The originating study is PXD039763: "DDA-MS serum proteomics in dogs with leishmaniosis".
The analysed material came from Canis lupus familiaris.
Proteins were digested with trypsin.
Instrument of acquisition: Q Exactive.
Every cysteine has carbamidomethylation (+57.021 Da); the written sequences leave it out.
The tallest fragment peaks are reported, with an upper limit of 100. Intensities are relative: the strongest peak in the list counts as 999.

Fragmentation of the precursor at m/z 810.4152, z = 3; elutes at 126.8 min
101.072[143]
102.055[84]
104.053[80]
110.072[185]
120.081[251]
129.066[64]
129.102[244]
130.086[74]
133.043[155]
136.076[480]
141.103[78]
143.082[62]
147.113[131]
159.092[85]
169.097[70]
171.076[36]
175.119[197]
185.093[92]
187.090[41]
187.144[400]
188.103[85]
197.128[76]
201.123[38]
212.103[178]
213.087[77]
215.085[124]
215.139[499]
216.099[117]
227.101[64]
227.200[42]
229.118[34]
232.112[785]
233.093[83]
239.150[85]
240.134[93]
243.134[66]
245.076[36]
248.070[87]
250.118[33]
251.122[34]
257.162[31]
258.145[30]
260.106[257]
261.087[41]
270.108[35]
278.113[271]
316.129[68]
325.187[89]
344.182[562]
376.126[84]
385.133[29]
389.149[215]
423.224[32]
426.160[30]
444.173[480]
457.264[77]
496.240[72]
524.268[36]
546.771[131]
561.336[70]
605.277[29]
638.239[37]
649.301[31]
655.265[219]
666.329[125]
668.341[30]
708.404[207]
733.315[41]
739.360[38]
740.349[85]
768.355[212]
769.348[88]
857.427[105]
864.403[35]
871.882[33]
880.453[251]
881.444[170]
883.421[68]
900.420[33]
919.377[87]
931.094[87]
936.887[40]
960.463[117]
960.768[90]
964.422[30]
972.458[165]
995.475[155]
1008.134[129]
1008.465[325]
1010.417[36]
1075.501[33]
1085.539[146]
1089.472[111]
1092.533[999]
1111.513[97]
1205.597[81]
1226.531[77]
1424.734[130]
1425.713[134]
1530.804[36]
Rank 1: TLEIPGSSDPNIIPDGDFSSLVR 99%
Elemental formula: C106H169N27O38; Monoisotopic mass: 2428.2122 Da; Cleavages seen: 9 of 22; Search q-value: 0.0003; Residues the ladder does not order: T1-L2, P5-I13, G16-D17, S19-V22
Annotated peaks:
ion	m/z
immonium E	102.055
immonium F	120.081
y1	175.119
a2	187.144
b2-18	197.128
b2	215.139
y2-17	257.162
int(PDG)	270.108
int(PNI)	325.187
b3	344.182
int(PDGD)	385.133
int(PGSSD)	444.173
b4	457.264
y10(2+)	546.771
y5	561.336
y6	708.404
y16-18(2+)	857.427
y8	880.453
y9	995.475
y10-17	1075.501
y10	1092.533